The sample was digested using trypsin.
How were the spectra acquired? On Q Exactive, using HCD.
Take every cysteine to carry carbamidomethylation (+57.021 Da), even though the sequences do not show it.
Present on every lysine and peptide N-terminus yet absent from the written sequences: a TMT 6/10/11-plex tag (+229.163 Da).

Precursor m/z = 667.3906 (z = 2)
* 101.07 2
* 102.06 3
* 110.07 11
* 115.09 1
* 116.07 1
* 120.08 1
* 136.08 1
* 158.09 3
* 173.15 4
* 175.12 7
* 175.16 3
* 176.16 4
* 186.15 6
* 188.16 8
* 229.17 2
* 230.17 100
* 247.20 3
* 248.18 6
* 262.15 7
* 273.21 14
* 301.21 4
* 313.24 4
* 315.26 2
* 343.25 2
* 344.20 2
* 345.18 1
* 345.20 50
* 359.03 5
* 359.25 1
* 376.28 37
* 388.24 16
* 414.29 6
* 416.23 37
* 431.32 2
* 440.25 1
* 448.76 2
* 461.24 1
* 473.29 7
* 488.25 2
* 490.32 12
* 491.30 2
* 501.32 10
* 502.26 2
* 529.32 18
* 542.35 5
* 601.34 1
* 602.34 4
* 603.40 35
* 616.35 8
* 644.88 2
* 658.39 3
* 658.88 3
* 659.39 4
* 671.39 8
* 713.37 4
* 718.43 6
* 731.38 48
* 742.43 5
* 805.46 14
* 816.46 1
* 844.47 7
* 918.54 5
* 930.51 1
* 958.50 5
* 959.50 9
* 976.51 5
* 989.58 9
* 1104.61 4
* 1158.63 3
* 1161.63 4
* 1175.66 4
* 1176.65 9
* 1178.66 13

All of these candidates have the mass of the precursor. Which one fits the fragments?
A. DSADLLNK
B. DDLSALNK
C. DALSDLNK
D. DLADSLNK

The peptide is DALSDLNK (C).

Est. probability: 99%
Fragment assignments:
- cleaved tag, 230.17
- b1, 345.20
- y1-17, 359.25
- y1, 376.28
- a2, 388.24
- b2, 416.23
- y2-17, 473.29
- y2, 490.32
- a3, 501.32
- b3, 529.32
- y3, 603.40
- b4, 616.35
- precursor-18^2+, 658.39
- precursor-17^2+, 658.88
- precursor-17^2+ 13C, 659.39
- b5-18, 713.37
- y4, 718.43
- b5, 731.38
- y5, 805.46
- a6, 816.46
- b6, 844.47
- y6, 918.54
- a7, 930.51
- b7, 958.50
- y7, 989.58